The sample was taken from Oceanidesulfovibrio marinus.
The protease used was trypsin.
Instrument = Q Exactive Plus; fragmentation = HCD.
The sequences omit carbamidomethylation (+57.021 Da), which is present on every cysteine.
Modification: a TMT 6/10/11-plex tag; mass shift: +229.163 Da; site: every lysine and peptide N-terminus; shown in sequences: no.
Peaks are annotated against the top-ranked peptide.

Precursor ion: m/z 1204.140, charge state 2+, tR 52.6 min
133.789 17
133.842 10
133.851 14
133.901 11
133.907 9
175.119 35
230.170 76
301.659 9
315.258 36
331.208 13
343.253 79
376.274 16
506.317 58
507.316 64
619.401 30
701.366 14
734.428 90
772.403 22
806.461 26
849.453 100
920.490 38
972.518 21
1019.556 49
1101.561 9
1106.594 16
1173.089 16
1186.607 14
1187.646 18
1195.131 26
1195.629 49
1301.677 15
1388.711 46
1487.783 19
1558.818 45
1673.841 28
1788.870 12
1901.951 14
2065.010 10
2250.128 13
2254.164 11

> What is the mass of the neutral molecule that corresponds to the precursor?
(m/z − 1.00728) × 2 = 2406.265 Da.

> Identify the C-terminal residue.
Arginine (R)

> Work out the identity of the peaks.
y1: 175.119
y3: 331.208
y6: 701.366
y7: 772.403
y9: 972.518
y10: 1101.561
y12: 1301.677
y13: 1388.711
y14: 1487.783
y15: 1558.818
y16: 1673.841
y17: 1788.870
y18: 1901.951
y19: 2065.010
b1: 343.253
b2: 506.317
b3: 619.401
b4: 734.428
b5: 849.453
b6: 920.490
b7: 1019.556
b8: 1106.594
b9-H2O: 1187.646
a1: 315.258
prec-H2O 2+: 1195.131
prec-NH3 2+: 1195.629
whole tag: 230.170

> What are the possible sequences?
LYLDDAVSVTESLANQQGVR
Est. probability: 99%
Competing matches: nothing close

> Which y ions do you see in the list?
y1, y3, y6, y7, y9, y10, y12, y13, y14, y15, y16, y17, y18 and y19.

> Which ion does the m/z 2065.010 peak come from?
Assignment for m/z 2065.010: y19, i.e. the last 19 residues (YLDDAVSVTESLANQQGVR), charge 1+.

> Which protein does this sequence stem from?
PAS domain-containing protein (E8L03_18510, A0ABX6NJG5), residues 57 to 76; it is shared, with other genes numbering 1.